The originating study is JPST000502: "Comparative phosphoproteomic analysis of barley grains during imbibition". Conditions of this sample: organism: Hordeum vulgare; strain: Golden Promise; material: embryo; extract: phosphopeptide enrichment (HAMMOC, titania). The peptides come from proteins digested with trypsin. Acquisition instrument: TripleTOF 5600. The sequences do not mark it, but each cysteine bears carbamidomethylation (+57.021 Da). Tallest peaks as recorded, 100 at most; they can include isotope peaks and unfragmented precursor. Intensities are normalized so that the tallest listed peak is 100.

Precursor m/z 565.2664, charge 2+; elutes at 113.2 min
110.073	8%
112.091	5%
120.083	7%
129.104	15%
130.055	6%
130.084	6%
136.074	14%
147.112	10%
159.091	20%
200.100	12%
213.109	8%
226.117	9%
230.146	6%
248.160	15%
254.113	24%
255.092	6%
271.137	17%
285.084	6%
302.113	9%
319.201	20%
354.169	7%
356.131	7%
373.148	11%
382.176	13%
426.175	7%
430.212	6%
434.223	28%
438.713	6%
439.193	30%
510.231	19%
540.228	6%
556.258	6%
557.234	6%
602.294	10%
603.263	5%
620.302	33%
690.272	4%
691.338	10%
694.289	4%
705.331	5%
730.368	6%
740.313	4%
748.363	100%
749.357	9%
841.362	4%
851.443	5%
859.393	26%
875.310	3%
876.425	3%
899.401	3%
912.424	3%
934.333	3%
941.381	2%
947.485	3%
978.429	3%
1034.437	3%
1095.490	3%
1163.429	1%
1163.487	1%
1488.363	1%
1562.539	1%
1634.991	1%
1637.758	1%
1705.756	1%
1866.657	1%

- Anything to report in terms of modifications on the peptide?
  Yes, the peptide carries cyclisation to pyroglutamate on the N-terminus.

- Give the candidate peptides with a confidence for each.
  (pyro)-QAAQGAWDATK (99%)

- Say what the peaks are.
  y1-NH3 = 130.084 | y1 = 147.112 | imm W = 159.091 | internal-AQ = 200.100 | a3 = 226.117 | y2-H2O = 230.146 | y2 = 248.160 | b3 = 254.113 | internal-WD = 302.113 | y3 = 319.201 | internal-AWD = 373.148 | b4 = 382.176 | y4 = 434.223 | y8²⁺ = 438.713 | b5 = 439.193 | b6 = 510.231 | prec-H2O²⁺ = 556.258 | y5-H2O = 602.294 | y5 = 620.302 | y6 = 691.338 | y7 = 748.363 | y8-NH3 = 859.393 | y8 = 876.425

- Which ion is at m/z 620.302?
  That peak, m/z 620.302, is y5: the last 5 residues (WDATK), charge 1+.

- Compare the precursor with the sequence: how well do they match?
  The calculated m/z equals 565.2673; accordingly, the error equals -1.5 ppm.